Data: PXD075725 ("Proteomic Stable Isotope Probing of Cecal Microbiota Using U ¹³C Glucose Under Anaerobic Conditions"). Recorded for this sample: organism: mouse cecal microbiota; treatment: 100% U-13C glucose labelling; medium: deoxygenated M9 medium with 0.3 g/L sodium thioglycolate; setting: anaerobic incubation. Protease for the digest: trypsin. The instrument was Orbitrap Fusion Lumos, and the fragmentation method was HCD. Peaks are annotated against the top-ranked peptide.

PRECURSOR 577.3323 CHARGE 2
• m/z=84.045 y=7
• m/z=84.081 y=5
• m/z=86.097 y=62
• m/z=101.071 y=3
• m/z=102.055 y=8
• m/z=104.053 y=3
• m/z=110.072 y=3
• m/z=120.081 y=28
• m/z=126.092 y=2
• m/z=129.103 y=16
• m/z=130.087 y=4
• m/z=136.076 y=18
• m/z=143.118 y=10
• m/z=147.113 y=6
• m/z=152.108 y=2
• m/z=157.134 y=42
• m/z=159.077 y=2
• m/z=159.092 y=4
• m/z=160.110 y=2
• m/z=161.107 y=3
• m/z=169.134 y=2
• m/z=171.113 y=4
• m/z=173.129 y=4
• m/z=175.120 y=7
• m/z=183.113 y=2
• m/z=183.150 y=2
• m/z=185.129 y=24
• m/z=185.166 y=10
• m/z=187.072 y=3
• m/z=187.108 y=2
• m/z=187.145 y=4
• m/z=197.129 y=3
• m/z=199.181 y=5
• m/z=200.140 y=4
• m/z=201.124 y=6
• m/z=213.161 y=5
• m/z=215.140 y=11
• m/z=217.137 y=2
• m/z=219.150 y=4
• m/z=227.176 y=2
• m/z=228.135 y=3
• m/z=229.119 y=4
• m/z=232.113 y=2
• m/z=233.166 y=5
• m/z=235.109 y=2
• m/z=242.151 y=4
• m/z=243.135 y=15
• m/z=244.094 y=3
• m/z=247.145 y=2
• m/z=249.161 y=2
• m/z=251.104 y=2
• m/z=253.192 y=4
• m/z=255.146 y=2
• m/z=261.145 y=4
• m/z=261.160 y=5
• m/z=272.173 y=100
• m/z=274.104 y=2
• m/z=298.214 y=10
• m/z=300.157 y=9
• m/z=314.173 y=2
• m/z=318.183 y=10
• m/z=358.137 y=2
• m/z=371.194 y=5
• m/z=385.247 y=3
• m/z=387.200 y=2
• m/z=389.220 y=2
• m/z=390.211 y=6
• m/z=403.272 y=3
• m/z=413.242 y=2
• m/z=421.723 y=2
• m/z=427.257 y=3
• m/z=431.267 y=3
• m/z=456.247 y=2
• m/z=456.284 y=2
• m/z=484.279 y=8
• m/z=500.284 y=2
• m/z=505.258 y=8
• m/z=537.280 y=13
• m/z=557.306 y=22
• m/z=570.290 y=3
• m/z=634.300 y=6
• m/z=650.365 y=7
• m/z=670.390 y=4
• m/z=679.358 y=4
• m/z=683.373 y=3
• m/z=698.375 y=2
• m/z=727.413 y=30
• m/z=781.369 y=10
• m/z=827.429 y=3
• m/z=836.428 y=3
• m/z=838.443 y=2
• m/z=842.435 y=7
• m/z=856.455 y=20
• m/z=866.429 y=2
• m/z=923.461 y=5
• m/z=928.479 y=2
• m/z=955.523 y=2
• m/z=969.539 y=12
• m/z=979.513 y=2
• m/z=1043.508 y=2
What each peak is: 272.173 = y2+, 86.097 = L/I immonium, 157.134 = a2+, 727.413 = y7+, 185.129 = b2+, 557.306 = y5+, 856.455 = y8+, 243.135 = int. IE, 969.539 = y9+, 215.140 = int. IE-CO, 143.118 = int. GI-CO, 298.214 = b3+, 300.157 = int. IEG, 484.279 = b5+, 102.055 = E immonium, 175.120 = y1+, 84.045 = E-H2O immonium, 201.124 = int. LD-CO, 199.181 = int. II-CO, 670.390 = y6+, 171.113 = int. GI, 229.119 = int. LD, 187.072 = int. EG, 228.135 = int. GIG, 427.257 = b4+, 159.077 = int. EG-CO, 838.443 = y8-H2O+, 456.284 = a5+, 227.176 = int. II, 387.200 = y3+, 413.242 = int. IIEG, 255.146 = y2-NH3+, 500.284 = y4+
Hits:
#1 AIIEGIGLDPR 99%
Mods: none | Chemical formula: C51H88N14O16 | Error: -0.2 ppm | Matched intensity: 59% | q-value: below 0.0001 | Observed mass: 1152.650 Da | Order taken from the database: A1-I2